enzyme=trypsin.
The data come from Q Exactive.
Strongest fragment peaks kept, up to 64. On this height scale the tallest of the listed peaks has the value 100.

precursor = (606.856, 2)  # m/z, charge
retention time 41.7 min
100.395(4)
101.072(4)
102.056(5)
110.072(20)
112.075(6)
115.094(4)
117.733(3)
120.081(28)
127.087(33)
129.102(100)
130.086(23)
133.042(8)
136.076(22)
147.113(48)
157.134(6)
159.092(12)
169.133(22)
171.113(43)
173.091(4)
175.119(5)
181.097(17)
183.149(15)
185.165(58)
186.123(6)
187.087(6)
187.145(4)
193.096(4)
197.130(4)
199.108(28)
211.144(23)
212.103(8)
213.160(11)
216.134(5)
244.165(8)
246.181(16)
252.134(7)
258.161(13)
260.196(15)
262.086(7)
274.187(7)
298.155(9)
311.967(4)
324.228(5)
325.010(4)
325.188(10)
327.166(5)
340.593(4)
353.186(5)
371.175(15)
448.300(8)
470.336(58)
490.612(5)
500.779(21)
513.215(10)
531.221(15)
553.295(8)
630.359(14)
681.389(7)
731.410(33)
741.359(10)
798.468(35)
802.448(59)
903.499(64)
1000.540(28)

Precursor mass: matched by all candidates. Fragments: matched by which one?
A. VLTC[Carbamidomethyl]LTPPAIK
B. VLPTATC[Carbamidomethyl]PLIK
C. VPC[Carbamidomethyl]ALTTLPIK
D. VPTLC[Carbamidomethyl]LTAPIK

Choice B, VLPTATC[Carbamidomethyl]PLIK. Counting the matched b and y ions gives 5 for A, 10 for B, 4 for C and 4 for D.

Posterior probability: 99%
Fragment annotation:
y1-H2O: 129.102
y1-NH3: 130.086
immonium C(cam): 133.042
y1: 147.113
a2: 185.165
b2: 213.160
y2: 260.196
int. PLI: 324.228
int. C[Carbamidomethyl]PL: 371.175
y4: 470.336
y9++: 500.779
int. PTATC[Carbamidomethyl]: 531.221
y5: 630.359
y6: 731.410
y7: 802.448
y8: 903.499
y9: 1000.540